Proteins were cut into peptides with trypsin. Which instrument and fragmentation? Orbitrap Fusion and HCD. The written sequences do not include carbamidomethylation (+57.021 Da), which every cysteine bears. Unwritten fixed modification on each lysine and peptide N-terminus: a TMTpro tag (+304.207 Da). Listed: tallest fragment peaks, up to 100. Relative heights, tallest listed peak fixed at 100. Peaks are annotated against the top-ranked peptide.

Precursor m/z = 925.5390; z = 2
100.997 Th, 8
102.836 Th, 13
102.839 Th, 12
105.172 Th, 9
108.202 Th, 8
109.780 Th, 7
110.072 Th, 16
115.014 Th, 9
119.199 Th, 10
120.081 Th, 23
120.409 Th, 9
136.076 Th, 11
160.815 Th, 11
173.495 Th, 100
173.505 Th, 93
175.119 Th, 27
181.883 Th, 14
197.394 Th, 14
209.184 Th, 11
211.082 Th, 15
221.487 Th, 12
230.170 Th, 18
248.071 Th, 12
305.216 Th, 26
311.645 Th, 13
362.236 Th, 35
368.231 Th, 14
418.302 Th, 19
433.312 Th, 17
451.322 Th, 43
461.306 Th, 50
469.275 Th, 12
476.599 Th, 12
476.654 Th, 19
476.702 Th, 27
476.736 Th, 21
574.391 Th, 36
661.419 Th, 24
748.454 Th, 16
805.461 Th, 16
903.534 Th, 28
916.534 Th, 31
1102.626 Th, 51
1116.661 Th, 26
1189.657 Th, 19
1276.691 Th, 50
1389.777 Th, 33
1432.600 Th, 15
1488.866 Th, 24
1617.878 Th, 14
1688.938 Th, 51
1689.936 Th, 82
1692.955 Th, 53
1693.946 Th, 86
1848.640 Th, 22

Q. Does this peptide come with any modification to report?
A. No.

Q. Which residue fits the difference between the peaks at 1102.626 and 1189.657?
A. Observed 87.031, residue mass 87.032, matched to serine (S).

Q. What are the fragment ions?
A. 120.081 -> immonium F | 175.119 -> y1 | 305.216 -> cleaved tag | 362.236 -> b1 | 368.231 -> y3-NH3 | 433.312 -> a2 | 461.306 -> b2 | 469.275 -> y4-NH3 | 574.391 -> b3 | 661.419 -> b4 | 748.454 -> b5 | 805.461 -> y7 | 916.534 -> prec-H2O^2 | 1102.626 -> y10 | 1116.661 -> b9 | 1189.657 -> y11 | 1276.691 -> y12 | 1389.777 -> y13

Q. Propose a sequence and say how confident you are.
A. GVLSSPSLAFTTPIR, probability 0.99

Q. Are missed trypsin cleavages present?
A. It has none.

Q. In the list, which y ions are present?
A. y1, y7, y10, y11, y12 and y13.